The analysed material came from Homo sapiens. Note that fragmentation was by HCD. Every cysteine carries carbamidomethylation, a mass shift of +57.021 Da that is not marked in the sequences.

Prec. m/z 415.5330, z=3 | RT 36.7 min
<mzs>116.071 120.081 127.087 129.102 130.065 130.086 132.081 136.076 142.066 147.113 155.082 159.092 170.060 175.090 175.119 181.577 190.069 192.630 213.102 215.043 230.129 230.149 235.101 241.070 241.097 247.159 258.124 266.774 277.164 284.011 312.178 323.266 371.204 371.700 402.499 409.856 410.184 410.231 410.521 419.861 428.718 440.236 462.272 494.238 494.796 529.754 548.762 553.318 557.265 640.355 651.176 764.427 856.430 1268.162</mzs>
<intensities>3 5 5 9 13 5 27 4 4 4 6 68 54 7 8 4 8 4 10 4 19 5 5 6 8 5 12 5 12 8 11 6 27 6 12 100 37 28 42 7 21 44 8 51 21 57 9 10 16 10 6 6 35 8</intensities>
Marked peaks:
* 175.119 = y1 +R
* 312.178 = y2 +H
* 440.236 = y3 +Q
* 553.318 = y4 +L
* 277.164 = y4^2+
* 640.355 = y5 +S
* 371.204 = y6^2+ +T
* 856.430 = y7 +D
* 428.718 = y7^2+
* 494.238 = y8^2+ +M
* 529.754 = y9^2+ +A
* 258.124 = b2 +WA
* 230.129 = a2
* 409.856 = p-NH3^3+
* 159.092 = imm W
Proposed peptide: WAMDTSLQHR
ID confidence: 99%
Modifications: none; Calculated mass: 1243.5768 Da; Bond coverage: 9 of 9; Organism: Homo sapiens; Observed mass: 1243.577 Da; Order not shown by the fragments: none